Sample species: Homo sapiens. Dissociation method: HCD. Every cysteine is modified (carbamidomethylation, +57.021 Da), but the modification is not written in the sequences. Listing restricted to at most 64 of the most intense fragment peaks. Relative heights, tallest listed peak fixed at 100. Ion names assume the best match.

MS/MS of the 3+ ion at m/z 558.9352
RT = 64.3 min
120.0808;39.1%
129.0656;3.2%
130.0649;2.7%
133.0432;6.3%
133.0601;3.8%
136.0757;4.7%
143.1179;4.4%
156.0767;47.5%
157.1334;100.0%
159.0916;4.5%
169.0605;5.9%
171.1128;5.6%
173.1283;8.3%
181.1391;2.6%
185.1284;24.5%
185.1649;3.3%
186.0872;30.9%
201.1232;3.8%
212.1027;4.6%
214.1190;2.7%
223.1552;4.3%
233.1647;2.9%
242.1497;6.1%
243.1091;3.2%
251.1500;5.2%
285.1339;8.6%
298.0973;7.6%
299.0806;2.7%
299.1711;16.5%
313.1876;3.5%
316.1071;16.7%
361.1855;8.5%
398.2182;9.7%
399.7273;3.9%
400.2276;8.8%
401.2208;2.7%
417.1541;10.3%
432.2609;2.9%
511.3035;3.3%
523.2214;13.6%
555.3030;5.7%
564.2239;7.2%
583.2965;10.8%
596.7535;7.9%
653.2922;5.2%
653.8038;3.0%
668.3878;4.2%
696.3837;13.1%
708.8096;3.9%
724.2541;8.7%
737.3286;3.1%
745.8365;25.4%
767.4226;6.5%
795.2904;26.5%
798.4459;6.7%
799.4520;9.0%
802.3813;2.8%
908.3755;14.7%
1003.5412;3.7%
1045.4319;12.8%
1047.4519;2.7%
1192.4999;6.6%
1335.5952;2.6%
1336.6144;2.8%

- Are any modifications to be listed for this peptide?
  No, nothing to report.

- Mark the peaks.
  156.0767 is y1, 316.1071 is y2, 417.1541 is y3, 564.2239 is y4, 724.2541 is y5, 795.2904 is y6, 908.3755 is y7, 1045.4319 is y8, 523.2214 is y8^2, 1192.4999 is y9, 596.7535 is y9^2, 653.2922 is y10^2, 745.8365 is y12^2, 802.3813 is y13^2, 185.1284 is b2, 242.1497 is b3, 767.4226 is b7, 298.0973 is y2-18, 708.8096 is y11-17^2, 737.3286 is y12-17^2, 157.1334 is a2, 143.1179 is internal LG-28, 171.1128 is internal LG, 186.0872 is internal GQ, 223.1552 is internal HI-28, 251.1500 is internal HI, 285.1339 is internal FH, 299.1711 is internal LGQ, 398.2182 is internal LFH, 511.3035 is internal LFHI, 120.0808 is Imm-F, 133.0432 is Imm-C(cam)

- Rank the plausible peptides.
  1) ALGQLFHIACFTCH (near certain)

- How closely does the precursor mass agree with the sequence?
  A theoretical m/z of 558.9342 puts the error at +1.9 ppm.